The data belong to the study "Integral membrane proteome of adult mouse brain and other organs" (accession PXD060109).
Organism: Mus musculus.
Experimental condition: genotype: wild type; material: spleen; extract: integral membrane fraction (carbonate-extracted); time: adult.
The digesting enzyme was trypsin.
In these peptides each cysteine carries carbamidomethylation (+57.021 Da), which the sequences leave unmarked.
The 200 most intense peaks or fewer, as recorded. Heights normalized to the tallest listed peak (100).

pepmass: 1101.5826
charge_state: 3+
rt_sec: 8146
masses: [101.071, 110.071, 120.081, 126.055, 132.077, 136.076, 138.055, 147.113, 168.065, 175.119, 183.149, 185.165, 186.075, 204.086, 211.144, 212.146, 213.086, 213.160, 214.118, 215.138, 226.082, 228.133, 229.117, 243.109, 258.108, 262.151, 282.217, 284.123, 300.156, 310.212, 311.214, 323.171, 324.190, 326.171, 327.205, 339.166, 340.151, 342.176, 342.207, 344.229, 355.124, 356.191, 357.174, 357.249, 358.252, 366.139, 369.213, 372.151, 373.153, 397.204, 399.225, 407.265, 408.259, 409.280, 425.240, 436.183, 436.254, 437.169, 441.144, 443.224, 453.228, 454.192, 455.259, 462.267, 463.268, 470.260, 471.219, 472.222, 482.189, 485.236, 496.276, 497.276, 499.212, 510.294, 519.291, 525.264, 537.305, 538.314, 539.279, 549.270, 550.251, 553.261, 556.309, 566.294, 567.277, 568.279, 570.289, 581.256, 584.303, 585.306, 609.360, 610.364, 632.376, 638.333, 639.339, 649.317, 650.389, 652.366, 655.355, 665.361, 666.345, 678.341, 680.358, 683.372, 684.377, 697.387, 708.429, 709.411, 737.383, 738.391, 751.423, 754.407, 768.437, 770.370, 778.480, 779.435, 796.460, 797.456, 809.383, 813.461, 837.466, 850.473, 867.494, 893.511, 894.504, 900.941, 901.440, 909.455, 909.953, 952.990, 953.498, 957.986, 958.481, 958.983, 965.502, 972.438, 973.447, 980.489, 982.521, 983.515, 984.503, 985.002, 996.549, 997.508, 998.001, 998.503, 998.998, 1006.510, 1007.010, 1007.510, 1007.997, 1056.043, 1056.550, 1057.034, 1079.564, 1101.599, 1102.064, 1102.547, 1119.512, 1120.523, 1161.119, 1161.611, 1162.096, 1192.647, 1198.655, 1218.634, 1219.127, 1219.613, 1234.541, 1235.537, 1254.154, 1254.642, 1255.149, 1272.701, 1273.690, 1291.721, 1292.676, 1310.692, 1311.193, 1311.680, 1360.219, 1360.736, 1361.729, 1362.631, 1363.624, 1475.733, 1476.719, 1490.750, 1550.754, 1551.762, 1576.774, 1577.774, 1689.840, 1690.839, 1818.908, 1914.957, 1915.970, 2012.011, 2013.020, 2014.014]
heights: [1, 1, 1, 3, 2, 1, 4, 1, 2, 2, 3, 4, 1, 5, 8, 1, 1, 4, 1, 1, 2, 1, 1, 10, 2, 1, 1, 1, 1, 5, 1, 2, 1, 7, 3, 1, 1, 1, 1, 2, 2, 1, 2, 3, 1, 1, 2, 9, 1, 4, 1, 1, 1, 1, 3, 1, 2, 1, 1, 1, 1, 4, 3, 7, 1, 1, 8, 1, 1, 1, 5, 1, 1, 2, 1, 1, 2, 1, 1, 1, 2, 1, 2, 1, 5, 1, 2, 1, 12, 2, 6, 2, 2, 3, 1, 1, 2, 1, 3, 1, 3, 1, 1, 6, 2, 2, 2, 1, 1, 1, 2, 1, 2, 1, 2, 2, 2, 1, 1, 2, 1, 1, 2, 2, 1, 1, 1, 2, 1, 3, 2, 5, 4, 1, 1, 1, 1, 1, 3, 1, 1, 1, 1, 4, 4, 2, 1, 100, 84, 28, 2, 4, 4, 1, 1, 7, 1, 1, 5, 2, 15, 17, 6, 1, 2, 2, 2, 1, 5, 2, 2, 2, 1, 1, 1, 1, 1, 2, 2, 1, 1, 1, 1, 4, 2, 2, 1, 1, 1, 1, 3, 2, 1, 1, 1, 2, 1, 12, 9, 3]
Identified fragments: 175.119 -> y1; 262.151 -> y2; 462.267 -> y4; 678.341 -> y6; 809.383 -> y7; 972.438 -> y8; 1119.512 -> y9; 1234.541 -> y10; 1362.631 -> y11; 1475.733 -> y12; 1576.774 -> y13; 1689.840 -> y14; 909.455 -> y15++; 1914.957 -> y16; 957.986 -> y16++; 2012.011 -> y17; 1006.510 -> y17++; 1056.043 -> y18++; 1161.119 -> y20++; 1218.634 -> y21++; 1254.154 -> y22++; 1310.692 -> y23++; 1360.219 -> y24++; 213.160 -> b2; 327.205 -> b3; 455.259 -> b4; 584.303 -> b5; 683.372 -> b6; 796.460 -> b7; 867.494 -> b8; 982.521 -> b9; 1079.564 -> b10; 1192.647 -> b11; 1291.721 -> b12; 900.941 -> y15-NH3++; 997.508 -> y17-H2O++; 566.294 -> b5-H2O; 567.277 -> b5-NH3; 665.361 -> b6-H2O; 666.345 -> b6-NH3; 779.435 -> b7-NH3; 850.473 -> b8-NH3; 965.502 -> b9-NH3; 185.165 -> a2; 556.309 -> a5; 183.149 -> int PL-CO; 211.144 -> int PL; 213.086 -> int DP; 214.118 -> int VN; 215.138 -> int LT; 229.117 -> int EV; 243.109 -> int NQ; 258.108 -> int QE; 284.123 -> int ADP; 300.156 -> int LAD; 310.212 -> int PLV; 323.171 -> int PPQ; 326.171 -> int DPL; 339.166 -> int QEV-H2O; 342.176 -> int VNQ; 357.174 -> int QEV; 372.151 -> int NQE; 399.225 -> int VLAD; 407.265 -> int PLVP; 425.240 -> int DPLV; 436.254 -> int PPQL; 470.260 -> int QEVL; 471.219 -> int VNQE; 537.305 -> int PPQLT; 632.376 -> int PLVPPQ; 650.389 -> int PPQLTI; 101.071 -> imm Q; 120.081 -> imm F; 136.076 -> imm Y; 212.146 -> int PL 13C; 311.214 -> int PLV 13C; 373.153 -> int NQE 13C; 463.268 -> y4 13C; 472.222 -> int VNQE 13C; 568.279 -> b5-NH3 13C; 585.306 -> b5 13C; 684.377 -> b6 13C; 901.440 -> y15-NH3++ 13C; 909.953 -> y15++ 13C; 958.481 -> y16++ 13C; 958.983 -> y16++ 13C2; 973.447 -> y8 13C; 1007.010 -> y17++ 13C; 1007.510 -> y17++ 13C2; 1056.550 -> y18++ 13C; 1120.523 -> y9 13C; 1161.611 -> y20++ 13C; 1219.127 -> y21++ 13C; 1235.537 -> y10 13C; 1311.193 -> y23++ 13C; 1363.624 -> y11 13C; 1577.774 -> y13 13C; 1690.839 -> y14 13C; 1915.970 -> y16 13C; 2013.020 -> y17 13C; 2014.014 -> y17 13C2
Suggested sequence: LVNQEVLADPLVPPQLTIKDFYMTDSISR
Posterior probability: 99%
Close rivals: none in contention
Modified residues: none
Calculated mass: 3301.7268 Da
Error: -0.3 ppm
Explained intensity: 75%
Cleavages seen: 25 of 28
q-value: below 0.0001
From protein: NADH-ubiquinone oxidoreductase 75 kDa subunit, mitochondrial (Ndufs1, Q91VD9)
Position in protein: 674-702
Measured neutral mass: 3301.726 Da
Stretches of unproven order: L1-V2, T24-D25, S26-I27